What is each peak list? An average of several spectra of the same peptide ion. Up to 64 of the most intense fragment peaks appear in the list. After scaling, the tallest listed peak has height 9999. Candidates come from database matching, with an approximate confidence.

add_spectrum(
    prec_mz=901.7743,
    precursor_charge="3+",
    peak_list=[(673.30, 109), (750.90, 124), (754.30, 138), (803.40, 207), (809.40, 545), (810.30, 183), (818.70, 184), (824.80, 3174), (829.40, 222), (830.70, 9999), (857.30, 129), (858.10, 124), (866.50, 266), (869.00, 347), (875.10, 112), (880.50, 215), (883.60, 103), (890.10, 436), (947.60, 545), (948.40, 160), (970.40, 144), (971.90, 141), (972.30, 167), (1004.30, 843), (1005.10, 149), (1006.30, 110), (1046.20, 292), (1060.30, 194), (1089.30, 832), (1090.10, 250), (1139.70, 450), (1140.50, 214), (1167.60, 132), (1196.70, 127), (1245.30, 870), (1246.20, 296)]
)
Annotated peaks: 890.10: y14++, 947.60: y15++ +D, 1004.30: y16++ +I, 1089.30: y18++ +GL, 1139.70: y19++ +T, 1245.30: y21++ +PN, 830.70: y21+++, 869.00: y22+++ +D, 824.80: y21-H2O+++ or y21-NH3+++
Best hit: VDPNTGLIDYDM(+15.99)LEHDAQLFRPK (probable)
Theoretical neutral mass: 2702.3010 Da; Bond coverage: 7 of 22; Protein's organism: Schizosaccharomyces pombe; Residues the ladder does not order: P3-N4, G6-L7, Y10-K23

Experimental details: In terms of species, the sample is from Schizosaccharomyces pombe. Fragmentation was carried out by CID. Expect fragment mass errors of up to 0.5 m/z.